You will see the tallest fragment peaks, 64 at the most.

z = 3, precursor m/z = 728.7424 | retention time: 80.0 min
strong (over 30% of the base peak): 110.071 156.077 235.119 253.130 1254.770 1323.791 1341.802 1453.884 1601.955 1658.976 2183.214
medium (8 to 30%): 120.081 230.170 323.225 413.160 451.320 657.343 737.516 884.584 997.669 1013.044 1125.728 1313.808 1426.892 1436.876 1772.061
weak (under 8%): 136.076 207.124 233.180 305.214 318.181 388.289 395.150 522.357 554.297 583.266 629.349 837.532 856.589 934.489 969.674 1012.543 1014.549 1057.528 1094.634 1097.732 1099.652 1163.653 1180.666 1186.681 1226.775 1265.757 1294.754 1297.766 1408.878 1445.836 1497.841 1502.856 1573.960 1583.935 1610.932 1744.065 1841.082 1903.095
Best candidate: (tmtpro)-K(tmtpro)FIQESIFGLC(cam)PH
How sure: near certain, 99%
Modified residues: a TMTpro tag on the N-terminus, a TMTpro tag on K1 and carbamidomethylation on C11
Elemental formula: C89[13C]14H160N20[15N]4O25S
Precursor mass error: -0.2 ppm
Matched intensity: 72%
Bonds covered: 11 of 12
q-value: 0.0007
Protein's organism: Rattus norvegicus
Measured neutral mass: 2183.205 Da
Cleavage: one end was not made by the enzyme
Fragment annotation: imm. H 110.071, imm. F 120.081, y1 156.077, y2-H2O 235.119, y2 253.130, whole tag 305.214, internal-IFG 318.181, y3-H2O 395.150, y3 413.160, y5 583.266, b1 737.516, a2 856.589, b2 884.584, a3 969.674, b3 997.669, a4 1097.732, b4 1125.728, a5 1226.775, b5 1254.770, a6 1313.808, b6-H2O 1323.791, b6 1341.802, b7-H2O 1436.876, a8 1573.960, b8-H2O 1583.935, b8 1601.955, b9 1658.976, a10 1744.065, b10 1772.061

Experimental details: The specimen is from Rattus norvegicus. Sample details: material: hippocampus; time: young adult (8 weeks old at start); tmt mix: ethanol gavage and water gavage rats; fraction: 19. Digestion protease: trypsin. Instrument of acquisition: Q Exactive HF.